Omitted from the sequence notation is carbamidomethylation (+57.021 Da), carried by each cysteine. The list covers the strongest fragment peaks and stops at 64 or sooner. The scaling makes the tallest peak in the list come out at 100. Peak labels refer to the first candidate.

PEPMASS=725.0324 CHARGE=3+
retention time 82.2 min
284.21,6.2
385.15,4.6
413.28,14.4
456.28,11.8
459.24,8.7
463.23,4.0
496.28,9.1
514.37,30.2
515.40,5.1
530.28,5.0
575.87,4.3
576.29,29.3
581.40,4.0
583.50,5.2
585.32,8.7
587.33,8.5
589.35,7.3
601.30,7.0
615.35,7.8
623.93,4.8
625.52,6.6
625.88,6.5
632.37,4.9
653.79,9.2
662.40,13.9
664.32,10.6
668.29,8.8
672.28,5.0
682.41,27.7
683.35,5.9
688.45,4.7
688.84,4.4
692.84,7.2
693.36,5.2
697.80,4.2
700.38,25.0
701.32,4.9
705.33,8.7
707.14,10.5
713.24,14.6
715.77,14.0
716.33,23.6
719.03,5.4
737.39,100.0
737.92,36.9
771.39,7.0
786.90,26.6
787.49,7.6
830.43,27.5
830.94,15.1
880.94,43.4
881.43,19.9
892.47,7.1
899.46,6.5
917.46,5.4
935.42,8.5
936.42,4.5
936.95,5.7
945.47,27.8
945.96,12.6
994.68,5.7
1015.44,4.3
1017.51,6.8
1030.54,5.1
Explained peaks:
459.24 y5
530.28 y6
587.33 y7
688.45 y8
892.47 y10
688.84 y14++
737.39 y15++
786.90 y16++
830.43 y17++
880.94 y18++
945.47 y19++
1030.54 y21++
284.21 b3
413.28 b4
514.37 b5
601.30 b6
700.38 b7
935.42 b19++
496.28 b5-H2O
682.41 b7-H2O
515.40 b5 13C
683.35 b7-H2O 13C
701.32 b7 13C
Potential peptides:
1. LGLETSVPSLHM[Oxidation]GFTGAPGTGK: 0.98
Explained intensity: 51%; Protein match: AAA+ ATPase domain-containing protein (AB1Y20_006313, A0AB34J2D3); Taxon: Prymnesium parvum

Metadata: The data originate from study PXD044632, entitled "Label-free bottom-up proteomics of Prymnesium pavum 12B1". The sample comes from Prymnesium parvum. Sample details: strain: 12B1; material: lyophilized cell pellet; extract: tryptic peptides (urea/SDS lysate). Proteolysis: trypsin. Fragment spectra were generated by CID and measured on Orbitrap Fusion. Fragments were measured at unit resolution, so match them within 0.5 m/z.